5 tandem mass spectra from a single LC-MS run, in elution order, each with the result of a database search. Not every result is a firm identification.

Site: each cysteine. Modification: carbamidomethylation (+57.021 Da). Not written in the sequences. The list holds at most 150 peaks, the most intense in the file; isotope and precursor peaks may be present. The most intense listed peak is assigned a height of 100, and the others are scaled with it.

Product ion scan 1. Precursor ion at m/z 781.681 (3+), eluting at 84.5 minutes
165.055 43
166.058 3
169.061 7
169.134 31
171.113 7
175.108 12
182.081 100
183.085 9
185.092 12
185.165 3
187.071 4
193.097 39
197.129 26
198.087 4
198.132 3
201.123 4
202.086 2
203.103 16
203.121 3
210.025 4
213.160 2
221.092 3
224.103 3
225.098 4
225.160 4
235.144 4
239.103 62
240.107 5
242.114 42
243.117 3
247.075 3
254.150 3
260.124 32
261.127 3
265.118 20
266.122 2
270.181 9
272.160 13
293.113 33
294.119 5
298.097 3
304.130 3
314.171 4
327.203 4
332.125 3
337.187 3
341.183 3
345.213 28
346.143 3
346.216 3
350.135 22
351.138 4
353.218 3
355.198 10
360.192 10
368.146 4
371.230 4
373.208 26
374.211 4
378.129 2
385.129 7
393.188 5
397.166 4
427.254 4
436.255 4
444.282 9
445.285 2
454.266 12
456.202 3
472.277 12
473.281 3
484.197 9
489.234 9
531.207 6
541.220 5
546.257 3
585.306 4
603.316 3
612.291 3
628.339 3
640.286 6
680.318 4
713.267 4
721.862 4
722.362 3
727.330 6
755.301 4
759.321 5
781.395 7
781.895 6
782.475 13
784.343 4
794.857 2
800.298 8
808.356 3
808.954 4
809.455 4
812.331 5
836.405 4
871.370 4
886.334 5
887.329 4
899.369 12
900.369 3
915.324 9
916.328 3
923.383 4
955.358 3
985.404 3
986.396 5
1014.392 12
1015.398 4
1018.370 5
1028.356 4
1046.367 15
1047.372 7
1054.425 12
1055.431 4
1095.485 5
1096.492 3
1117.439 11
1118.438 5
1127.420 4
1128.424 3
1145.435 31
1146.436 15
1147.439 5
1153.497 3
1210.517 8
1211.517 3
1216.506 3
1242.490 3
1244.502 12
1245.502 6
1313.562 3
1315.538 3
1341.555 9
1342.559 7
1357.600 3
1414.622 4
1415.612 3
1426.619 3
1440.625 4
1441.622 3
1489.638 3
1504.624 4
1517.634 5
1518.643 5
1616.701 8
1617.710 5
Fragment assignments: y1 at 182.081, y2 at 239.103, y3 at 368.146, y4 at 531.207, y6 at 727.330, b2 at 203.103, b3 at 260.124, b4 at 373.208, b5 at 472.277, b15 at 1517.634, b15^2 at 759.321, b16 at 1616.701, y2-18 at 221.092, y3-18 at 350.135, b2-18 at 185.092, b3-18 at 242.114, b4-18 at 355.198, b5-18 at 454.266, a2 at 175.108, a4 at 345.213, a5 at 444.282, a15 at 1489.638, TGL-18 internal at 254.150, GLV internal at 270.181, TGL internal at 272.160, PVY internal at 360.192, TGLV internal at 371.230, PVYE internal at 489.234, PVYEG internal at 546.257, y1 M+1 at 183.085, y2 M+1 at 240.107, b3-18 M+1 at 243.117, b3 M+1 at 261.127, a4 M+1 at 346.216, y3-18 M+1 at 351.138, b4 M+1 at 374.211, a5 M+1 at 445.285, b5 M+1 at 473.281, b15 M+1 at 1518.643, b16 M+1 at 1617.710
Candidate: TTGLVCDSGDGVSHMVPVYEGY, strong
PTMs: only the fixed ones; Explained intensity: 43%; Observed mass: 2342.021 Da

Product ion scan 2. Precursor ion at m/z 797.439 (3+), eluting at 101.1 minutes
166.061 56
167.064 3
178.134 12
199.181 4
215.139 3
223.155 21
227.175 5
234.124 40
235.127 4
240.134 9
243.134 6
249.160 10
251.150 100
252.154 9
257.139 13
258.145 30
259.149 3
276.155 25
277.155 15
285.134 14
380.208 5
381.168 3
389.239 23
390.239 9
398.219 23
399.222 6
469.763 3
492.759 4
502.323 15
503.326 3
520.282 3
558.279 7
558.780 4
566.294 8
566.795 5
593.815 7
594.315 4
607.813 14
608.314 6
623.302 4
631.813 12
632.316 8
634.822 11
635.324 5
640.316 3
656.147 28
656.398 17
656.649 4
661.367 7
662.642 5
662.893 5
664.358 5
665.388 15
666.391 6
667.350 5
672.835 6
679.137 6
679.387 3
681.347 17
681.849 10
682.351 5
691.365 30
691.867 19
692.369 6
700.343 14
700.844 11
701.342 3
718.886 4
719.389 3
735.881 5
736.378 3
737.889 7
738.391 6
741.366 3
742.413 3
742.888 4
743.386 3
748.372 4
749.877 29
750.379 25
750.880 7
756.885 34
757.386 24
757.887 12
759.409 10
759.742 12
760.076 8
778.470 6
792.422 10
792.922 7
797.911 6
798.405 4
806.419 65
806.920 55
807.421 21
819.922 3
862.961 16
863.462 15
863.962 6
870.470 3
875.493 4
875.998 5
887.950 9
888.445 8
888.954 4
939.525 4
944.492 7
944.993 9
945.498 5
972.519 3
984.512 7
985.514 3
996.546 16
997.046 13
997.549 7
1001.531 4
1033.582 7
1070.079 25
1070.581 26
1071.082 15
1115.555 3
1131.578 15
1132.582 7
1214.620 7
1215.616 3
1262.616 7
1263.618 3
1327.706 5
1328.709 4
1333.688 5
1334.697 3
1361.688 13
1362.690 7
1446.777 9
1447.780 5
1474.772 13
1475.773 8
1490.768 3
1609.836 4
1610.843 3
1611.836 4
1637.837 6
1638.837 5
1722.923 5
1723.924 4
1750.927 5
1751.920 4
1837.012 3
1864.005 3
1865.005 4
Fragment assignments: y2 at 276.155, y3 at 389.239, y4 at 502.323, y5 at 665.388, y16 at 1750.927, y17 at 1864.005, y18^2 at 996.546, y19^2 at 1070.079, b2 at 251.150, b3 at 398.219, b16^2 at 862.961, b17^2 at 944.492, y2-18 at 258.145, b3-18 at 380.208, a2 at 223.155, YLL internal at 390.239, b2 M+1 at 252.154, y2-18 M+1 at 259.149, b3 M+1 at 399.222, y4 M+1 at 503.326, y5 M+1 at 666.391, b16^2 M+1 at 863.462, b16^2 M+2 at 863.962, b17^2 M+1 at 944.993, b17^2 M+2 at 945.498, y18^2 M+1 at 997.046, y18^2 M+2 at 997.549, y19^2 M+1 at 1070.581, y19^2 M+2 at 1071.082, y16 M+1 at 1751.920, y17 M+1 at 1865.005
Candidate: IHFQISGKLASADIENYLLEK picked at isotope +1, moderate
Observed mass: 2389.295 Da (M+1 peak)

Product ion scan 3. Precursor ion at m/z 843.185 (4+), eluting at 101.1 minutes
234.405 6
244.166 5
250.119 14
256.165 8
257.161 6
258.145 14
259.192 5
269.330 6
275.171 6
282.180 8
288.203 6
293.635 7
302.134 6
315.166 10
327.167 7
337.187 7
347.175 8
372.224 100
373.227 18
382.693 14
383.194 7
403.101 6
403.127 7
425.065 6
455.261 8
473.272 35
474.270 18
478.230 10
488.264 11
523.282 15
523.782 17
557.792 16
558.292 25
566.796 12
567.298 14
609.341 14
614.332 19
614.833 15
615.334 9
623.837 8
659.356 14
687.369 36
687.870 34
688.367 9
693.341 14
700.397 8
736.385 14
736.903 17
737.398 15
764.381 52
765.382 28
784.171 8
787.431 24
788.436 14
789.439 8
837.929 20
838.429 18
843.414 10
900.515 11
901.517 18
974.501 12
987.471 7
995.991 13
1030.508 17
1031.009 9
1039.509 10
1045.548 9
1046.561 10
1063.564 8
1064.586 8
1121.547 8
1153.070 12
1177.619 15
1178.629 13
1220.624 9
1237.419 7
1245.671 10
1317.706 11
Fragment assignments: y2 at 275.171, y3 at 372.224, y4 at 473.272, y6 at 700.397, y7 at 787.431, y8 at 900.515, y10 at 1177.619, b6 at 693.341, b6^2 at 347.175, b7 at 764.381, b7^2 at 382.693, b10 at 1045.548, b10^2 at 523.282, b11^2 at 566.796, b12 at 1245.671, b14^2 at 687.369, b15^2 at 736.903, b17^2 at 837.929, y2-18 at 257.161, y2-17 at 258.145, y4-18 at 455.261, y9-17 at 1046.561, y9-17^2 at 523.782, y21-17^2 at 1153.070, b11-18^2 at 557.792, b12-18^2 at 614.332, a7 at 736.385, APL internal at 282.180, VSD internal at 302.134, SLN internal at 315.166, TPQ internal at 327.167, SLNY internal at 478.230, y3 M+1 at 373.227, b7^2 M+1 at 383.194, b11-18^2 M+1 at 558.292, b11^2 M+1 at 567.298, b12-18^2 M+1 at 614.833, b12-18^2 M+2 at 615.334, b14^2 M+1 at 687.870, b14^2 M+2 at 688.367, b7 M+1 at 765.382, y7 M+1 at 788.436, y7 M+2 at 789.439, b17^2 M+1 at 838.429, y8 M+1 at 901.517, y10 M+1 at 1178.629
Candidate: VDRGHQAPLASLAGVSDWESLNYLSNITPQK picked at isotope +3, very strong
PTMs: none; Explained intensity: 73%; Observed mass: 3368.711 Da (M+3 peak)

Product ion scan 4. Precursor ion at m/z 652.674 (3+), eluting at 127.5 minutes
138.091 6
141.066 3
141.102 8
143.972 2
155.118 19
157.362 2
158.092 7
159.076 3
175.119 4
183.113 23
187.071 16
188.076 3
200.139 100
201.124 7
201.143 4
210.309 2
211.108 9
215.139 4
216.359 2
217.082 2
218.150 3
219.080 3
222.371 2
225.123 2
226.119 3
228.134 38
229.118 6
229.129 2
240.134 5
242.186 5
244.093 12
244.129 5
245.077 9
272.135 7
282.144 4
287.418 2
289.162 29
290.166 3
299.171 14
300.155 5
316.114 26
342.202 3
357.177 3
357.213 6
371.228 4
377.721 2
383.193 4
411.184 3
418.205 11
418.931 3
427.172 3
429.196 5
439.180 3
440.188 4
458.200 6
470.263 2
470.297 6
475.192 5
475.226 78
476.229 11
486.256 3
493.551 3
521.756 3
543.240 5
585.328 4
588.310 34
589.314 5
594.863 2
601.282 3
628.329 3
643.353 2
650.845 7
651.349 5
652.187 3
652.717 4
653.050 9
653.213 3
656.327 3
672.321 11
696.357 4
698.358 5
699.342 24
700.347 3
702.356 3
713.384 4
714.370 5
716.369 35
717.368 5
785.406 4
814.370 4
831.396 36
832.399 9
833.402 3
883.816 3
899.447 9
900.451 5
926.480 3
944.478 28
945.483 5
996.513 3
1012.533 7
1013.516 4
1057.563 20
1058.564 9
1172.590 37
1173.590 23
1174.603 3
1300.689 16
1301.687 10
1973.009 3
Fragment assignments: nothing assigned
Candidate: not identified
Observed mass: 1955.000 Da

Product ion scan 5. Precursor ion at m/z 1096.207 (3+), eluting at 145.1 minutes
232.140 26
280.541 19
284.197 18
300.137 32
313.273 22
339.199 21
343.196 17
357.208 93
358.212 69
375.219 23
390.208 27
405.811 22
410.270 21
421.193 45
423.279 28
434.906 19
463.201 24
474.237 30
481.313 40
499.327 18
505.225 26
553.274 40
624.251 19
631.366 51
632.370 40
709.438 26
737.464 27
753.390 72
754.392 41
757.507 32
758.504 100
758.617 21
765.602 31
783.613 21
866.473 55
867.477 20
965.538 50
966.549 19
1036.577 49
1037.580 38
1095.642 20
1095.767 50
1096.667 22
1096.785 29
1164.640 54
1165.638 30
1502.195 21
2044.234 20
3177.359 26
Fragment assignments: y2 at 232.140, y4 at 390.208, y5 at 553.274, y7 at 753.390, y8 at 866.473, y9 at 965.538, y10 at 1036.577, y11 at 1164.640, b4 at 474.237, VAI internal at 284.197, MPA internal at 300.137, TQI internal at 343.196, y7 M+1 at 754.392, y8 M+1 at 867.477, y9 M+1 at 966.549, y10 M+1 at 1037.580, y11 M+1 at 1165.638
Candidate: MTQIMFETFTMPAM[Oxidation]YVAIQAVLSLYASGR, very weak; alternatively MTQIMFETFTM[Oxidation]PAMYVAIQAVLSLYASGR, very weak; alternatively MTQIM[Oxidation]FETFTMPAMYVAIQAVLSLYASGR, very weak
The site of the modification is ambiguous.
Observed mass: 3285.599 Da

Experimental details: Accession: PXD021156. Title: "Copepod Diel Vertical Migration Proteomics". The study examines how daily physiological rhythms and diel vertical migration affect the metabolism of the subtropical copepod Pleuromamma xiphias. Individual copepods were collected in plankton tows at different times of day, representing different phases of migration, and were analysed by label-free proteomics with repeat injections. Sample conditions: organism: Pleuromamma xiphias; material: whole body (single copepod); setting: open ocean, subtropical Atlantic, plankton tow. enzyme=trypsin. MS instrument: Q Exactive | fragmentation: HCD.